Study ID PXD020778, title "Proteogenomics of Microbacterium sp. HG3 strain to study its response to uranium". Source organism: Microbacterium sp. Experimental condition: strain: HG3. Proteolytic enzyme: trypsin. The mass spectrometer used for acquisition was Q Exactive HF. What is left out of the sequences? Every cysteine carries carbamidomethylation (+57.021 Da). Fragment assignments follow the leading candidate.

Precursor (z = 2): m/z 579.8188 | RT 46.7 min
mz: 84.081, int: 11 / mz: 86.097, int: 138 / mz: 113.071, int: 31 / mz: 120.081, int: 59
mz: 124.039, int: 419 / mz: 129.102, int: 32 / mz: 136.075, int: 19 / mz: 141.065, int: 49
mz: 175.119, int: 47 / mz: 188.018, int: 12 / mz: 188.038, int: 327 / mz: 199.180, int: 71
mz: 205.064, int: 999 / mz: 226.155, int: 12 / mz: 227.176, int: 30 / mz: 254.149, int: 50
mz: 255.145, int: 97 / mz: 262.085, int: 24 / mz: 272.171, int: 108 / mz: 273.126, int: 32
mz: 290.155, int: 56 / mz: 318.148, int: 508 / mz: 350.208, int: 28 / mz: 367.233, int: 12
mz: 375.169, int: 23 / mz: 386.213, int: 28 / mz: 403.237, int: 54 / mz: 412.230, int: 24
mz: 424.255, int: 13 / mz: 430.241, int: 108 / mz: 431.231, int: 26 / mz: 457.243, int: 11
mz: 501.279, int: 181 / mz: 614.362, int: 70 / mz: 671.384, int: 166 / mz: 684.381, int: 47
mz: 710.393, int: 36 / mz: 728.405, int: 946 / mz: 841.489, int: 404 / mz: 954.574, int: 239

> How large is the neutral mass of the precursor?
1157.623 Da [(m/z − 1.00728) × 2].

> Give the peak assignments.
175.12  y1
272.17  y2
430.24  y4
501.28  y5
614.36  y6
671.38  y7
728.41  y8
841.49  y9
954.57  y10
205.06  b2
318.15  b3
431.23  b4
255.15  y2-17
412.23  y4-18
710.39  y8-18
141.07  b2-64
254.15  b3-64
367.23  b4-64
424.26  b5-64
290.16  a3
403.24  a4
199.18  internal LL-28
227.18  internal LL
86.10  imm L/I

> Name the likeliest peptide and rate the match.
GM(+15.99)LLGGIAGTPR, near certain